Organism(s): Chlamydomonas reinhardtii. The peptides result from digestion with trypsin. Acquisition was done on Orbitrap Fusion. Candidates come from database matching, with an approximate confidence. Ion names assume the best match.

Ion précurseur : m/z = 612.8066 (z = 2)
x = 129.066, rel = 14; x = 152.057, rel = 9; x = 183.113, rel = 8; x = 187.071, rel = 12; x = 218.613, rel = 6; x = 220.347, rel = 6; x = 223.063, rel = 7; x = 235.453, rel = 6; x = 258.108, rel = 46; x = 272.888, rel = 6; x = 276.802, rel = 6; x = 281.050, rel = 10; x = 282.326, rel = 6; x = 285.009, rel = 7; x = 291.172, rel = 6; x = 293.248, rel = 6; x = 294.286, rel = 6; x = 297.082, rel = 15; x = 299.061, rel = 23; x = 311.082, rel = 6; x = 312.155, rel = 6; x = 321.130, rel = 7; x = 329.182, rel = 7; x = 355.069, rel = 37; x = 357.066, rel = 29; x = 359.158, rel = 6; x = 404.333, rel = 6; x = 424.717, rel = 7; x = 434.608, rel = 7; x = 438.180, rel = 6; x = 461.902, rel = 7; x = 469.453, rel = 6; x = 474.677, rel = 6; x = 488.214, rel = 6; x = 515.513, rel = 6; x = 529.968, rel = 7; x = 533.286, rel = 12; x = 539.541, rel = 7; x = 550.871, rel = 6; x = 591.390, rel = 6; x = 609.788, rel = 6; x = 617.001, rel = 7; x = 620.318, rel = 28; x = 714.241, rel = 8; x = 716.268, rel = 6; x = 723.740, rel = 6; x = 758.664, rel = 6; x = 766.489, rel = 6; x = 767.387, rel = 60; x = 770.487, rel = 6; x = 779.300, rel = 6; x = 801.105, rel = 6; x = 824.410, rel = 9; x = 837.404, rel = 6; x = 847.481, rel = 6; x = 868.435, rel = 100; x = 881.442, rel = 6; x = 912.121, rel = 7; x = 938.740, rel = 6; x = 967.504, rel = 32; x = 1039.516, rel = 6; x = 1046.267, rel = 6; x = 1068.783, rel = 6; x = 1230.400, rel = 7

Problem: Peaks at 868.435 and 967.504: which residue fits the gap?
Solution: Gap of 99.069 observed, consistent with residue mass 99.068 for valine (V).

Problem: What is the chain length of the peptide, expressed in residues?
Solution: The peptide is 11 residues long.

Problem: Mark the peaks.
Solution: y_4 at 533.29, y_5 +S at 620.32, y_6 +F at 767.39, y_7 +T at 868.44, y_8 +V at 967.50, b_2 +AG at 129.07, b_3 +E at 258.11

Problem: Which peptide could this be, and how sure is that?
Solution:
* AGEVTFSQVMR [high]

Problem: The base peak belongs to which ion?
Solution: m/z 868.435 is y_7: the last 7 residues (TFSQVMR), charge 1+.

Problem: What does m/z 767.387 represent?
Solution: Peak m/z 767.387 -> y_6: the last 6 residues (FSQVMR), charge 1+.